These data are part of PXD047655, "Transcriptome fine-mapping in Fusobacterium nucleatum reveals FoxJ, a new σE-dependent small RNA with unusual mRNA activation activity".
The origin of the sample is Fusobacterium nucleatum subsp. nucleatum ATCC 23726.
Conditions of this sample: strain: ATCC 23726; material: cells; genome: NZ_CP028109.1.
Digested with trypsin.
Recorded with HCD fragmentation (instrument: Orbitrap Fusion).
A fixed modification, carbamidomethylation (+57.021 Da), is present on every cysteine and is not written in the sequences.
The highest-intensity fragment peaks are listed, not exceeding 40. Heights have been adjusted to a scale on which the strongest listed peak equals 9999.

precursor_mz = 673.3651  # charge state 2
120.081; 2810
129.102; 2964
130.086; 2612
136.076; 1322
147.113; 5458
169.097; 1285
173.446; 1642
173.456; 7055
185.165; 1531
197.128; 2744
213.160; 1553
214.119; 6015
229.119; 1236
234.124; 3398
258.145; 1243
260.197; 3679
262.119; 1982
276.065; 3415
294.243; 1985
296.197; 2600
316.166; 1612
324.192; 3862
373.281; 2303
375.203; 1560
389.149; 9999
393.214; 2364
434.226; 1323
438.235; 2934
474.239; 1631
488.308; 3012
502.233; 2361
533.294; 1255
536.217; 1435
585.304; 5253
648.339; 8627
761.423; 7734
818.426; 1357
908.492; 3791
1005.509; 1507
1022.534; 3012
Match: [Gln->pyro-Glu]-QLVNFLCDLLK
P(correct): 0.99
Not ruled out: n/a
Mass error: +3.3 ppm
Backbone bonds with an ion: 8 of 10
Source protein: Glycoprotein (HMPREF0397_0485, D5RBA0)
Location: 61-71
Order not fixed by the main ion series: Q1-V3
Matched peaks:
120.081  imm. F
129.102  y1-H2O
130.086  y1-NH3
147.113  y1
185.165  int LV-CO
197.128  a2
213.160  int LV
214.119  int VN
229.119  int DL
234.124  int NF-CO
260.197  y2
262.119  int NF
276.065  int CD
296.197  a3
324.192  b3
373.281  y3
375.203  int NFL
389.149  int LCD
438.235  b4
488.308  y4
502.233  int LCDL
536.217  int FLCD
585.304  b5
648.339  y5
761.423  y6
908.492  y7
1005.509  y8-NH3
1022.534  y8